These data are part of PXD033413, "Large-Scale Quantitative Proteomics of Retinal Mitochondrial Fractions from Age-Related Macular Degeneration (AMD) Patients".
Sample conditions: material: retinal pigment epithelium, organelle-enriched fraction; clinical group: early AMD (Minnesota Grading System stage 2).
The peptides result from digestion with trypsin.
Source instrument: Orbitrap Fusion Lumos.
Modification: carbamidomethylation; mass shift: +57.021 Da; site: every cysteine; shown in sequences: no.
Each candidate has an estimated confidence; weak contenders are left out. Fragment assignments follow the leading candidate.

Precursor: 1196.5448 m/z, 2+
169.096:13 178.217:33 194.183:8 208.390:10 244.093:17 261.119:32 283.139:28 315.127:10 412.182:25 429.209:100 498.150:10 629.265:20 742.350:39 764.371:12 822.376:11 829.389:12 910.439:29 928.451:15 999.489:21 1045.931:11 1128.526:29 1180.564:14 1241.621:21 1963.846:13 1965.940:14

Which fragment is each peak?
m/z 429.209: y4
m/z 742.350: b6
m/z 261.119: y2
m/z 1128.526: b10
m/z 910.439: b8-H2O
m/z 283.139: int(PAN)
m/z 412.182: y4-NH3
m/z 1241.621: b11
m/z 999.489: b9
m/z 629.265: b5
m/z 244.093: y2-NH3
m/z 928.451: b8
m/z 169.096: int(PA)
m/z 764.371: b14²⁺
m/z 829.389: b7
m/z 315.127: y3-NH3

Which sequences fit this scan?
1. AYHEQLSVAEITNACFEPANQ (0.99)

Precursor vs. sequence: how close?
Theoretical m/z = 1196.5473, thus error = -2.1 ppm.

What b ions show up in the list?
b5, b6, b7, b8, b9, b10, b11 and b14.

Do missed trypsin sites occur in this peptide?
It has none.